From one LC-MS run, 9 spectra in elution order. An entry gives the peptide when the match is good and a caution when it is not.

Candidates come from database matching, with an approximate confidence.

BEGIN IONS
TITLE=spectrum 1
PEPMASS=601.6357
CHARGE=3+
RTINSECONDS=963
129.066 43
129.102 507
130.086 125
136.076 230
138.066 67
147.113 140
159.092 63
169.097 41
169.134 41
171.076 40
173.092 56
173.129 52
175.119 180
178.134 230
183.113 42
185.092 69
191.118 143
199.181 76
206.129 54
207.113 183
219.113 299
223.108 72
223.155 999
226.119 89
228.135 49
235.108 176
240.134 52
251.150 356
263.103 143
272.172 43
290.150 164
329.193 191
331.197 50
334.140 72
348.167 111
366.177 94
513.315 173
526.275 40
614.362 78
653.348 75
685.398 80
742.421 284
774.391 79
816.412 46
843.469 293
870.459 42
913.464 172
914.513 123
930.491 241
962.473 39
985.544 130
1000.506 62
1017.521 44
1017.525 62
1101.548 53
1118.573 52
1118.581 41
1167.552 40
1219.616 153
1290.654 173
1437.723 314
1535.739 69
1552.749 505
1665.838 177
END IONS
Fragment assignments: -
Call: unassigned

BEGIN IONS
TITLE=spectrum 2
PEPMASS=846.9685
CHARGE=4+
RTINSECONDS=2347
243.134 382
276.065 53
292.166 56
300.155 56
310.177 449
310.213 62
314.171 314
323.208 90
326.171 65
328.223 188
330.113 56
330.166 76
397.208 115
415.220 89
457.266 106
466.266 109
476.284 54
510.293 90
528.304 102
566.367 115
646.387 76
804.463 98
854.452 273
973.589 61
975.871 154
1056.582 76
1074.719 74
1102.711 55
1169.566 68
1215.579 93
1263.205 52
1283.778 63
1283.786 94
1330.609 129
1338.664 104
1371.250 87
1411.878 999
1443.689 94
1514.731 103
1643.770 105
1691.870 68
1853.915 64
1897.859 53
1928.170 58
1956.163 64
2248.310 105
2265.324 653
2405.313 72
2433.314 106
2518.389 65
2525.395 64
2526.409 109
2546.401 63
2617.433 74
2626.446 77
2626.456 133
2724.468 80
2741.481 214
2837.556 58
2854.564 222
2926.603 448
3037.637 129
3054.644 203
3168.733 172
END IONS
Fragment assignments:
y2+ +YK 310.18
y4+ +GV 466.27
y7+ +PLQ 804.46
y11+ 1283.79
y12+ +K 1411.88
y19+ 2265.32
y21+ +ME 2525.40
y21++ 1263.21
y22+ +T 2626.46
y23+ +D 2741.48
y23++ 1371.25
y24+ +L 2854.56
y25+++ +A 975.87
y26+ +E 3054.64
y27+++ +I 1056.58
b3+ +TLI 328.22
b4+ +E 457.27
b5+ +A 528.30
y2-H2O+ 292.17
y19-NH3+ 2248.31
y23-NH3+ 2724.47
y24-NH3+ 2837.56
y26-NH3+ 3037.64
b3-H2O+ 310.21
b5-H2O+ 510.29
int. IE 243.13
int. ALD 300.16
int. IEA 314.17
int. PPK 323.21
int. LDT 330.17
y21+ iso1 2526.41
Call: TLIEALDTMEPPKRPYDKPLRIPLQGVYK picked at isotope +3 (confidence 90%)
Share of listed intensity explained: 63% | Residues the ladder does not order: T1-L2, M9-E10, P11-D17, P19-I22, P23-Q25, G26-V27, Y28-K29

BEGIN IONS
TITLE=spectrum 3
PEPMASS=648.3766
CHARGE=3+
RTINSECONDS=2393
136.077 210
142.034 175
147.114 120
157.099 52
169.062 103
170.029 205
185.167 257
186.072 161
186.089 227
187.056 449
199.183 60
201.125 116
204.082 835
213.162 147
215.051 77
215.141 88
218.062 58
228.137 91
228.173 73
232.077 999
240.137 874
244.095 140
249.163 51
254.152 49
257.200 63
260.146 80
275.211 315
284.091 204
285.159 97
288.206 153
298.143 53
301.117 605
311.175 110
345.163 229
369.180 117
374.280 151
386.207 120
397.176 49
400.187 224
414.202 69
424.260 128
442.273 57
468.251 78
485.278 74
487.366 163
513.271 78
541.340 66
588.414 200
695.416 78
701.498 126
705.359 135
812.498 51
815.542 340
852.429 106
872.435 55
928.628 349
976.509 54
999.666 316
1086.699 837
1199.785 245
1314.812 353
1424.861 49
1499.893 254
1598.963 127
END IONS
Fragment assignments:
y1+ +K 147.11
y2+ +K 275.21
y3+ +V 374.28
y4+ +L 487.37
y5+ +T 588.41
y6+ +L 701.50
y7+ +N 815.54
y8+ +L 928.63
y9+ +A 999.67
y10+ +S 1086.70
y11+ +L 1199.79
y12+ +D 1314.81
y14+ +GQ 1499.89
y15+ +V 1598.96
b2+ +GC[Propionamide] 232.08
b3+ +I 345.16
y2-H2O+ 257.20
y13-H2O+ 1424.86
a2+ 204.08
int. VG 157.10
int. IV-CO 185.17
int. GQ 186.09
int. LS 201.13
int. IV 213.16
int. LT 215.14
int. LN 228.14
int. VK 228.17
int. QD 244.10
int. VGQ 285.16
int. GQD 301.12
int. SALN 386.21
int. VGQD 400.19
int. GQDL 414.20
int. LNLT 442.27
Call: GC[Propionamide]IVGQDLSALNLTLVKK (confidence 40%)

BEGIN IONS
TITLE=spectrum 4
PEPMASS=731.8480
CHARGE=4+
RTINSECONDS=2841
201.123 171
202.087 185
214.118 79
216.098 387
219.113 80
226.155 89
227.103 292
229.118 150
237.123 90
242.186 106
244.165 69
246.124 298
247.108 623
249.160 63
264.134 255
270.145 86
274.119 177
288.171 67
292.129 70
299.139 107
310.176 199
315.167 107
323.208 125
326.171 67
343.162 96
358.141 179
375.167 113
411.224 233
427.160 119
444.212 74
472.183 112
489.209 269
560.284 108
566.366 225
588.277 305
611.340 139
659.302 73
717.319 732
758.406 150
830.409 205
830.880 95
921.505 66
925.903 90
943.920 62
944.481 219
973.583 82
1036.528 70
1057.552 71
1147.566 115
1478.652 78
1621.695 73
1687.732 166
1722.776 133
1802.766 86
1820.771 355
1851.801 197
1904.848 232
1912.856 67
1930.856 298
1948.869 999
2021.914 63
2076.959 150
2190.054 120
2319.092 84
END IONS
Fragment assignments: -
Call: unknown

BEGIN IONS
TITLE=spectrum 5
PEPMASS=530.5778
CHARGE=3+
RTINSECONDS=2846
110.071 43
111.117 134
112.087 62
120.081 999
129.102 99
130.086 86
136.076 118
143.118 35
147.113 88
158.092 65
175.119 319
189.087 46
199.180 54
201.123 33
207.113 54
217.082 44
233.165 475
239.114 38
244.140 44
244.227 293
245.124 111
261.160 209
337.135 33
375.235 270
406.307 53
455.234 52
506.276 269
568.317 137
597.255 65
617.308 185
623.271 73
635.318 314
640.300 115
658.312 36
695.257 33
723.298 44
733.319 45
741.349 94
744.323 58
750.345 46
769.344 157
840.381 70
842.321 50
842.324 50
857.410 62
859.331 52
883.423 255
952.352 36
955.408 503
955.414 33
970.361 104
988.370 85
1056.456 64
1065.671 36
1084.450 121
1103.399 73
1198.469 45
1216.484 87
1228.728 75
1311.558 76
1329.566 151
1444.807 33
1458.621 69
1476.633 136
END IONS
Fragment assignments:
y1+ +R 175.12
y3+ +LS 375.24
y4+ +M 506.28
y5+ +E 635.32
y6+ +D 750.35
y8+ +E[Cation:Ca]A 988.37
y9+ +D 1103.40
y10+ +L 1216.48
y11+ +I 1329.57
y12+ +F 1476.63
b2+ +LF 261.16
b6+ 769.34
b7+ +A 840.38
b8+ +D 955.41
b9+ +E 1084.45
y1-NH3+ 158.09
y2-H2O+ 244.14
y2-NH3+ 245.12
y5-H2O+ 617.31
y6-NH3+ 733.32
y8-H2O+ 970.36
y10-H2O+ 1198.47
y11-H2O+ 1311.56
y12-H2O+ 1458.62
a2+ 233.17
a6+ 741.35
a9+ 1056.46
int. LS 201.12
R-NH3 immonium 112.09
F immonium 120.08
Call: LFILDEADEMLSR plus a calcium ion in place of two protons (+37.947 Da), site not determined (confidence 90%)

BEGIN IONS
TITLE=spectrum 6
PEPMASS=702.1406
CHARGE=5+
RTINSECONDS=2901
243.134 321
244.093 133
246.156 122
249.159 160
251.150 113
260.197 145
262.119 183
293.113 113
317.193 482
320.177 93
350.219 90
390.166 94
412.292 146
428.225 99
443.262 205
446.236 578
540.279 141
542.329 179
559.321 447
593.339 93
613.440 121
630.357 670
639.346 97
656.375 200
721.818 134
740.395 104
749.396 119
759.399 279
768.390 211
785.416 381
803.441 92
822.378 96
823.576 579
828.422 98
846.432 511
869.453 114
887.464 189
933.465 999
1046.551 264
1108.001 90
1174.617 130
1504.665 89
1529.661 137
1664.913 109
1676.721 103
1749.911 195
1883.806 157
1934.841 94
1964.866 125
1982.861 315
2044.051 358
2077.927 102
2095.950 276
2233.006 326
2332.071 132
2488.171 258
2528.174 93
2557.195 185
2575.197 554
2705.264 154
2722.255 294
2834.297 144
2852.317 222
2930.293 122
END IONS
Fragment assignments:
y2+ +AR 246.16
y3+ +A 317.19
y4+ +E 446.24
y5+ +L 559.32
y6+ +A 630.36
y7+ +E 759.40
y8+ +S 846.43
y9+ +S 933.47
y10+ +I 1046.55
y11+ +Q 1174.62
y13+ +YE[Cation:Ca] 1504.67
y16+ +SYE 1883.81
y17+ +V 1982.86
y18+ +L 2095.95
y19+ +H 2233.01
y20+ +V 2332.07
y22+ +GV 2488.17
y23+ +S 2575.20
y24+ +F 2722.26
b4+ 443.26
b5+ +V 542.33
b6+ +N 656.38
b7+ +E 785.42
y4-H2O+ 428.23
y8-H2O+ 828.42
y17-H2O+ 1964.87
y18-H2O+ 2077.93
y19-H2O++ 1108.00
y24-NH3+ 2705.26
y25-NH3+ 2834.30
b6-NH3+ 639.35
b6-NH3++ 320.18
b7-NH3+ 768.39
b15-H2O++ 803.44
b22-NH3+ 2557.20
int. LE 243.13
int. NE 244.09
int. HL 251.15
int. YE 293.11
int. VHL 350.22
Call: KKADVNEFSGVVHLVSYEYEQISSEALEAAR with a calcium ion in place of two protons (+37.947 Da); the site is not settled (confidence 90%)

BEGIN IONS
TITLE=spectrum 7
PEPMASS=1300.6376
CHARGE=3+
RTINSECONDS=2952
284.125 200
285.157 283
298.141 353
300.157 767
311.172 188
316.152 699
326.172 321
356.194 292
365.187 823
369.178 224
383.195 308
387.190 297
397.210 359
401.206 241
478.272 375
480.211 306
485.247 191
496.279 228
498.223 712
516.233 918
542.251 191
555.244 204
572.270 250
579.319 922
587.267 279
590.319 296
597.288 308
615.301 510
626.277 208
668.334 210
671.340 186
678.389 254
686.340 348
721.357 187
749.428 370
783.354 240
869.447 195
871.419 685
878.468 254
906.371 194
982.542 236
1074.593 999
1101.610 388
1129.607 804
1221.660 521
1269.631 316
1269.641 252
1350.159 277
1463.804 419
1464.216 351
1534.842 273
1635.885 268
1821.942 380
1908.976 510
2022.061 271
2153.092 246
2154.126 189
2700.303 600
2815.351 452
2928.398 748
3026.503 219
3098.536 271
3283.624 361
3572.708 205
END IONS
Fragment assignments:
y3+ +MSK 365.19
y4+ +I 478.27
y5+ +T 579.32
y6+ +V 678.39
y7+ +A 749.43
y8+ +E 878.47
y10+ +PV 1074.59
y11+ +F 1221.66
y14+ +GGK 1463.80
y15+ +A 1534.84
y16+ +T 1635.89
y18+ +GE 1821.94
y19+ +S 1908.98
y20+ +L 2022.06
b3+ +AEV 300.16
b4+ +T 401.21
b5+ +D 516.23
b6+ +V 615.30
b7+ +A 686.34
b9+ +NA 871.42
b4-H2O+ 383.20
b5-H2O+ 498.22
b6-H2O+ 597.29
b7-H2O+ 668.33
b8-NH3+ 783.35
int. VAN 285.16
int. VTD-H2O 298.14
int. VTD 316.15
int. PVE 326.17
int. VANA 356.19
int. TDVA 387.19
int. PVEA 397.21
int. PVEAV 496.28
Call: AEVTDVANAVLDGTDC[Carbamidomethyl]VM[Oxidation]LSGETAGGKFPVEAVTIMSK picked at isotope +1 (confidence 99%)
Share of listed intensity explained: 62% | Residues the ladder does not order: A1-V3, N8-A9, V10-M18, G21-E22, G25-K27, P29-V30, M36-K38

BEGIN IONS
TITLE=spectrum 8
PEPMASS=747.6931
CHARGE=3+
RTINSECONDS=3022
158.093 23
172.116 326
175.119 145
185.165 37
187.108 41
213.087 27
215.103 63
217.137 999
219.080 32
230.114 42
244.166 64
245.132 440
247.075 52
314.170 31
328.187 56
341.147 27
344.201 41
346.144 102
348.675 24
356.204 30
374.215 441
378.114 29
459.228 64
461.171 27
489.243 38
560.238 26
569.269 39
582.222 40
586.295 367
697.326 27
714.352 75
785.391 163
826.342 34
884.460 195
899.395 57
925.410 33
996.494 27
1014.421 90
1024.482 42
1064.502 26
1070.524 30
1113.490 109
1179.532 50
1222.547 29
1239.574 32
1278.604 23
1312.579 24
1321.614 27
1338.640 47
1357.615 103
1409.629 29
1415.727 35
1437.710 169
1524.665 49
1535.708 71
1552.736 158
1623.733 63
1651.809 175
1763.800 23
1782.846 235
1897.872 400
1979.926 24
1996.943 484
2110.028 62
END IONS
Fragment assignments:
y1+ +R 175.12
y3+ +QA 374.22
y4+ +D 489.24
y5+ +P 586.30
y6+ +Q 714.35
y7+ +A 785.39
y8+ +V 884.46
y10+ +AD 1070.52
y13+ +VVF 1415.73
y14+ +D[Cation:Na] 1552.74
y15+ +V 1651.81
y16+ +M 1782.85
y17+ +D 1897.87
y18+ +V 1996.94
y19+ +L 2110.03
b2+ +ML 245.13
b3+ +V 344.20
b4+ +D 459.23
b7+ +MVD[Cation:Na] 826.34
b8+ +V 925.41
b9+ +V 1024.48
b12+ +FAD 1357.62
y1-NH3+ 158.09
y3-H2O+ 356.20
y5-NH3+ 569.27
y6-NH3+ 697.33
y6-H2O++ 348.68
y14-NH3+ 1535.71
y18-NH3+ 1979.93
a2+ 217.14
a9+ 996.49
int. VD-CO 187.11
int. PD 213.09
int. VD 215.10
int. DM-CO 219.08
int. DM 247.08
int. LVD 328.19
int. QPD 341.15
int. VDM 346.14
Call: MLVDMVDVVFADVAQPDQAR with a sodium ion in place of a proton (+21.982 Da) (unlocalised) (confidence 90%)

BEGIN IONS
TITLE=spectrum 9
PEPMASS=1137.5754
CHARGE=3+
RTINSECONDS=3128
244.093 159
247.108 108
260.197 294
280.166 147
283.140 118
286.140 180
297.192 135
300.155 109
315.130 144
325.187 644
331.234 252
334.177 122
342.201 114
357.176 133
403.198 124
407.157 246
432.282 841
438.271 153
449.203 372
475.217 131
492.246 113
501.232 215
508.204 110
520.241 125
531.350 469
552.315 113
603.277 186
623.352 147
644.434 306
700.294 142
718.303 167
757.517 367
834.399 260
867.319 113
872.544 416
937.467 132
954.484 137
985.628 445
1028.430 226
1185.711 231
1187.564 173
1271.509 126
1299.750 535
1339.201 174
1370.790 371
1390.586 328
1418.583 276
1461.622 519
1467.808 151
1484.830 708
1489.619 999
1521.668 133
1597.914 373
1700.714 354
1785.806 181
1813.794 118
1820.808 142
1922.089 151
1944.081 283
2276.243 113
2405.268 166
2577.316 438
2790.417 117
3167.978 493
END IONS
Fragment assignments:
y2+ +IK 260.20
y3+ +A 331.23
y4+ +T 432.28
y5+ +V 531.35
y6+ +L 644.43
y7+ +L 757.52
y8+ +D 872.54
y9+ +L 985.63
y11+ +EA 1185.71
y12+ +N 1299.75
y13+ +A 1370.79
y14+ +N 1484.83
y15+ +L 1597.91
y18+ +PNI 1922.09
y23+ 2405.27
y25+ +GD 2577.32
y27+ +NV 2790.42
b3+ +YGI 334.18
b4+ +D 449.20
b5+ +A 520.24
b8+ +TNV 834.40
b13+ 1271.51
b14+ +F 1418.58
b15+ +A 1489.62
b17+ +PN 1700.71
b18+ +I 1813.79
y14-NH3+ 1467.81
b6-H2O+ 603.28
b7-NH3+ 718.30
a5+ 492.25
a14+ 1390.59
a15+ 1461.62
a18+ 1785.81
int. NE 244.09
int. APN 283.14
int. GID 286.14
int. IDA 300.16
int. ANE 315.13
int. PNI 325.19
int. LDL 342.20
int. GIDA 357.18
int. PNIL 438.27
int. PNILN 552.32
int. PNILNA 623.35
Call: YGIDATNVGDEGGFAPNILNANEALDLLVTAIK with a sodium ion in place of a proton (+21.982 Da); the site is not settled (confidence 90%)

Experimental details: Origin (species): Plasmodium falciparum 3D7. Sample details: strain: 3D7; genotype: PfMed31 HA-tagged; treatment: bait: PfMed31-HA. Peptides were produced with trypsin as the protease. Run on Q Exactive.